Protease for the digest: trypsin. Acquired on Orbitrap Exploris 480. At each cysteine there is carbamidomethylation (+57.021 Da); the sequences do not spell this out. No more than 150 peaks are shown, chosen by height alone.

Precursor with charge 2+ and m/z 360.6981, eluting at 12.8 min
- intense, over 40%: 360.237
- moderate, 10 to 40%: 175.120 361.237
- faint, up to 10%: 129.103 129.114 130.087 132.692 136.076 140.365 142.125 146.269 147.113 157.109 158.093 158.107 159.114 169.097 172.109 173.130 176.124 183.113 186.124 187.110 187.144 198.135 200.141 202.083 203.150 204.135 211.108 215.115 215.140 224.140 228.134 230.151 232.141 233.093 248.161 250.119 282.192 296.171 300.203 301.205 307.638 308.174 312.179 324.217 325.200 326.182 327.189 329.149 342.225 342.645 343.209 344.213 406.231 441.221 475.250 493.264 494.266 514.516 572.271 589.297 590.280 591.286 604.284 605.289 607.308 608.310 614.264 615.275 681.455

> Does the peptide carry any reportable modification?
No, none.

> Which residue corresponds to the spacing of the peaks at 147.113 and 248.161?
Measured gap 101.048 versus residue mass 101.048: a match to threonine (T).

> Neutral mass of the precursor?
719.382 Da = 2 × (m/z − 1.00728).

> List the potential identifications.
LNSGTTK 95%

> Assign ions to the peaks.
147.113 [y(1)], 248.161 [y(2)], 406.231 [y(4)], 493.264 [y(5)], 607.308 [y(6)], 228.134 [b(2)], 129.103 [y(1)-H2O], 130.087 [y(1)-NH3], 230.151 [y(2)-H2O], 475.250 [y(5)-H2O], 589.297 [y(6)-H2O], 590.280 [y(6)-NH3], 211.108 [b(2)-NH3], 200.141 [a(2)], 494.266 [y(5) 13C], 591.286 [y(6)-NH3 13C], 608.310 [y(6) 13C]

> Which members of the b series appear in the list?
b2.

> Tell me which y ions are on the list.
y1, y2, y4, y5 and y6.

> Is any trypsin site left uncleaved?
No.

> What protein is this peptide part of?
Vitellogenin domain-containing protein (apobb.1, A0A8C4GX89), residues 3226 to 3232.